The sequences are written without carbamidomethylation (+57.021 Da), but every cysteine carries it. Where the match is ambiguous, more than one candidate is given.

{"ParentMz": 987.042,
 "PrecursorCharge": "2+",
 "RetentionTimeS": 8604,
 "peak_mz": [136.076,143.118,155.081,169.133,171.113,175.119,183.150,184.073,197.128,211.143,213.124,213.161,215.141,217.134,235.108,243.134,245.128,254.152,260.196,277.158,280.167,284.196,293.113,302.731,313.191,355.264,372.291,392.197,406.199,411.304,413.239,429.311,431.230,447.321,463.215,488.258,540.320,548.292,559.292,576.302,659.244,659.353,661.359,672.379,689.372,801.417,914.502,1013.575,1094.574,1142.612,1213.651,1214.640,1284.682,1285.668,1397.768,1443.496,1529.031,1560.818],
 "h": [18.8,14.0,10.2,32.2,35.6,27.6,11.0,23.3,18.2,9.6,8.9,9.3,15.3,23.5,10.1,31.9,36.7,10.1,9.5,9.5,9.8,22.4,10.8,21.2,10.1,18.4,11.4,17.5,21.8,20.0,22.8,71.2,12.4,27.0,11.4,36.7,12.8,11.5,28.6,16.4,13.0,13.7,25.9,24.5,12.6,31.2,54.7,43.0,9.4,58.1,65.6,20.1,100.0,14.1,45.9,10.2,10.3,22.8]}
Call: AVLEYLAAEVLELAGNAAR - confident
Modifications: none
Monoisotopic mass: 1972.0629 Da
Precursor neutral mass: 1972.069 Da
Residues the ladder does not order: A1-V2, N16-A18
Ions assigned: 1284.682 (y13), 1213.651 (y12), 1142.612 (y11), 914.502 (y9), 1397.768 (y14), 1013.575 (y10), 488.258 (y5), 171.113 (b2), 243.134 (LE internal), 801.417 (y8), 559.292 (y6), 175.119 (y1), 672.379 (y7), 413.239 (b4), 1560.818 (y15), 284.196 (b3), 406.199 (LEY internal), 136.076 (Imm-Y), 576.302 (b5), 143.118 (a2), 431.230 (y4), 293.113 (EY internal)

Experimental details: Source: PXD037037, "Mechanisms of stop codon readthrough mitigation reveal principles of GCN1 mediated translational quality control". Organisms in this study: Caenorhabditis elegans and Homo sapiens. Worm lysates were used for GFP-Trap or UV-crosslinked biotinylated-probe mRNA pull-down. Bound proteins were digested on-bead with the iST kit (trypsin) and measured label-free on a Q Exactive HF. Cleaved with trypsin. Fragmentation: HCD; instrument: Q Exactive HF.